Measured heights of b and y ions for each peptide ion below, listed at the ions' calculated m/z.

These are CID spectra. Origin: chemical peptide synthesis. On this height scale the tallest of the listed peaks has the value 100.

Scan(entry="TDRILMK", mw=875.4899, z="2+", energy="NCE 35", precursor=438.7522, peak_mz=np.array([147.113, 217.082, 243.637, 278.153, 300.179, 330.715, 373.183, 388.228, 391.237, 486.267, 504.321, 599.351, 660.423, 730.392, 775.449]), rel_int=np.array([16, 2, 3, 17, 2, 47, 6, 3, 5, 7, 4, 56, 3, 100, 1]), assignment=["y1", "b2", "b4^2+", "y2", "b5^2+", "y5^2+", "b3", "y6^2+", "y3", "b4", "y4", "b5", "y5", "b6", "y6"])

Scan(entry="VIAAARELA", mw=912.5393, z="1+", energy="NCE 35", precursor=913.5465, peak_mz=np.array([284.197, 355.234, 426.271, 488.283, 559.320, 582.372, 630.357, 701.394, 711.415, 814.478, 824.499]), rel_int=np.array([7, 9, 12, 10, 12, 76, 15, 11, 100, 4, 68]), assignment=["b3", "b4", "b5", "y4", "y5", "b6", "y6", "y7", "b7", "y8", "b8"])

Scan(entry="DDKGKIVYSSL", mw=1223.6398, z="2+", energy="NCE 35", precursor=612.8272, peak_mz=np.array([219.134, 231.061, 306.166, 359.156, 416.178, 433.753, 460.248, 469.229, 497.800, 503.764, 544.273, 547.280, 555.314, 568.298, 657.357, 681.382, 756.425, 809.477, 866.498, 919.488, 994.593, 1006.520, 1093.552]), rel_int=np.array([16, 1, 14, 3, 4, 8, 6, 23, 70, 13, 16, 27, 100, 15, 21, 6, 64, 5, 47, 46, 5, 21, 3]), assignment=["y2", "b2", "y3", "b3", "b4", "y8^2+", "b8^2+", "y4", "y9^2+", "b9^2+", "b5", "b10^2+", "y10^2+", "y5", "b6", "y6", "b7", "y7", "y8", "b8", "y9", "b9", "b10"])

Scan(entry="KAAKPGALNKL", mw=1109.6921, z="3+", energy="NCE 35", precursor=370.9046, peak_mz=np.array([132.102, 200.139, 260.197, 271.176, 356.721, 399.271, 420.769, 426.259, 456.287, 487.324, 490.306, 491.806, 615.382, 712.435, 851.510]), rel_int=np.array([8, 4, 1, 2, 7, 3, 3, 6, 14, 2, 48, 100, 1, 10, 2]), assignment=["y1", "b2", "y2", "b3", "y7^2+", "b4", "y8^2+", "b9^2+", "y9^2+", "y4", "b10^2+", "y10^2+", "y6", "y7", "b9"])

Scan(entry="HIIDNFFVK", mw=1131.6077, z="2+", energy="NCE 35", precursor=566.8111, peak_mz=np.array([246.181, 251.150, 364.234, 393.250, 444.224, 479.261, 540.318, 593.304, 654.361, 740.373, 769.388, 882.472, 887.441, 986.509, 995.556]), rel_int=np.array([2, 28, 3, 2, 1, 9, 1, 1, 13, 8, 13, 100, 9, 8, 18]), assignment=["y2", "b2", "b3", "y3", "b7^2+", "b4", "y4", "b5", "y5", "b6", "y6", "y7", "b7", "b8", "y8"])

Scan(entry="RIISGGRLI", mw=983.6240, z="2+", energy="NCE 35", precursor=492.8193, peak_mz=np.array([245.186, 270.192, 370.730, 383.277, 401.287, 414.769, 427.272, 458.309, 470.309, 515.330, 527.330, 584.352, 602.362, 715.446, 740.453, 828.530, 853.537]), rel_int=np.array([5, 4, 100, 12, 3, 11, 41, 29, 22, 5, 10, 9, 20, 32, 3, 36, 4]), assignment=["y2", "b2", "b7^2+", "b3", "y3", "y8^2+", "b8^2+", "y4", "b4", "y5", "b5", "b6", "y6", "y7", "b7", "y8", "b8"])

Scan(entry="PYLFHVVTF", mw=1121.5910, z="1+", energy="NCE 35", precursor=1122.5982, peak_mz=np.array([374.207, 521.276, 602.330, 658.335, 749.398, 757.403, 856.472, 862.482, 957.519]), rel_int=np.array([2, 2, 8, 32, 3, 100, 83, 2, 46]), assignment=["b3", "b4", "y5", "b5", "y6", "b6", "b7", "y7", "b8"])

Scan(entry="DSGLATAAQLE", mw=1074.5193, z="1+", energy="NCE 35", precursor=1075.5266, peak_mz=np.array([444.209, 460.240, 531.277, 545.257, 616.294, 632.325, 687.331, 703.362, 815.389, 816.446, 873.468, 928.473]), rel_int=np.array([1, 1, 3, 2, 9, 6, 18, 3, 34, 3, 4, 100]), assignment=["b5", "y4", "y5", "b6", "b7", "y6", "b8", "y7", "b9", "y8", "y9", "b10"])

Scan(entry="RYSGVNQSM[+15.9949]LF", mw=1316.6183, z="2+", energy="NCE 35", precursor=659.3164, peak_mz=np.array([279.170, 320.172, 407.204, 426.206, 464.225, 513.238, 520.235, 563.294, 576.777, 641.296, 677.337, 755.339, 805.395, 892.427, 911.429, 998.461, 1039.463, 1152.547]), rel_int=np.array([11, 3, 4, 4, 1, 10, 22, 53, 100, 10, 6, 20, 18, 5, 3, 4, 28, 3]), assignment=["y2", "b2", "b3", "y3", "b4", "y4", "b9^2+", "b5", "b10^2+", "y5", "b6", "y6", "b7", "b8", "y8", "y9", "b9", "b10"])

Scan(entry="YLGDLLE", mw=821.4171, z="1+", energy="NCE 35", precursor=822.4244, peak_mz=np.array([261.145, 277.155, 334.176, 374.229, 449.203, 489.255, 546.277, 562.287, 659.361, 675.371]), rel_int=np.array([1, 5, 1, 2, 32, 4, 4, 46, 1, 100]), assignment=["y2", "b2", "b3", "y3", "b4", "y4", "y5", "b5", "y6", "b6"])